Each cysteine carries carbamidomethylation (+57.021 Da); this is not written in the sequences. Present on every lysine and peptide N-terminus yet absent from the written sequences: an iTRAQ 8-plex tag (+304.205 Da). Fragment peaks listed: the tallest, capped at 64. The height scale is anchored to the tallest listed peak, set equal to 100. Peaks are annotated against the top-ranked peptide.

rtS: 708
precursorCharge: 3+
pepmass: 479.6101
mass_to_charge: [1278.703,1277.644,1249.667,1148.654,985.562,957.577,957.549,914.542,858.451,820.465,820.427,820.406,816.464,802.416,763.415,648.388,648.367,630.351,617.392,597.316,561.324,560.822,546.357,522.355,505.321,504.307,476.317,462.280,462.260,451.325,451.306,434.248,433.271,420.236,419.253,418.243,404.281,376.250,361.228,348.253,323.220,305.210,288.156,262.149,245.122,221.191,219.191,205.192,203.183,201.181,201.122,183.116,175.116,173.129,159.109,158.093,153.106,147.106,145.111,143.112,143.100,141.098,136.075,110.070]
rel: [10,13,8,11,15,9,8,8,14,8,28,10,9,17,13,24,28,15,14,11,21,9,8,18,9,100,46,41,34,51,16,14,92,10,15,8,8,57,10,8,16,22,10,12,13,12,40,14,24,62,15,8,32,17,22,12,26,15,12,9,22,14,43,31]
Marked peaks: 175.116 = y1, 262.149 = y2, 648.367 = y6, 376.250 = b1, 433.271 = b2, 504.307 = b3, 617.392 = b4, 158.093 = y1-NH3, 245.122 = y2-NH3, 630.351 = y6-H2O, 348.253 = a1, 476.317 = a3, 288.156 = internal SVT, 305.210 = intact tag
Assignment: AGALGDSVTVSR - secure
Mods: only the fixed ones
Molecular formula: C53[13C]7H105N18[15N]O21
Matched intensity: 34%
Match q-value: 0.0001
Source protein: 60S ribosomal protein (Ahy_A06g027370, A0A444YJU5)
Species: Arachis hypogaea
Order taken from the database: G5-D6, S7-V10

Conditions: Taxon: Arachis hypogaea. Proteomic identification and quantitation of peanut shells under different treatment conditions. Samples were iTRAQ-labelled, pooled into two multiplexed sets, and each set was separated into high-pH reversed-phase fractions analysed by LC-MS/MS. Cleavage enzyme: trypsin. The data come from TripleTOF 5600.